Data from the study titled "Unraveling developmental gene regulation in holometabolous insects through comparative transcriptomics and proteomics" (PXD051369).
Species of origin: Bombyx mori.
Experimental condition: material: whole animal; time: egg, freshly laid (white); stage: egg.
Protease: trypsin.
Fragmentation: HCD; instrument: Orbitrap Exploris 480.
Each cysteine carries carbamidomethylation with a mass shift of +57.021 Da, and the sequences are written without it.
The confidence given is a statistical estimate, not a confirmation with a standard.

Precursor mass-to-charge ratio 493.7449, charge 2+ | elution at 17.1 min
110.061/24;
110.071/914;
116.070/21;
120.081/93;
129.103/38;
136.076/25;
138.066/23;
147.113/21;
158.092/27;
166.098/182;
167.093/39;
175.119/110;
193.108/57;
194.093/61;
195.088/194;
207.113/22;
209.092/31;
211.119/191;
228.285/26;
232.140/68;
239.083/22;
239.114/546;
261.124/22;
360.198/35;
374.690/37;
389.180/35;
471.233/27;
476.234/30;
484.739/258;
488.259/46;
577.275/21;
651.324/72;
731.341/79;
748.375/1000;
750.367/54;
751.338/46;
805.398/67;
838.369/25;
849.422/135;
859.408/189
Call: HTPYQGQR (prob. 0.99)
Modifications: none
Chemical formula: C42H63N15O13
Calculated mass: 985.4730 Da
Share of listed intensity explained: 72%
Cleavages seen: 6 of 7
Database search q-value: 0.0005
Taxon: Bombyx mori
Fragment assignments: y1 at 175.119 | y3 at 360.198 | y4 at 488.259 | y5 at 651.324 | y6 at 748.375 | y6^2+ at 374.690 | y7 at 849.422 | b2 at 239.114 | y1-NH3 at 158.092 | y4-NH3 at 471.233 | y6-NH3 at 731.341 | a2 at 211.119 | precursor-H2O^2+ at 484.739 | internal PY at 261.124 | internal PYQ at 389.180 | H immonium at 110.071 | Y immonium at 136.076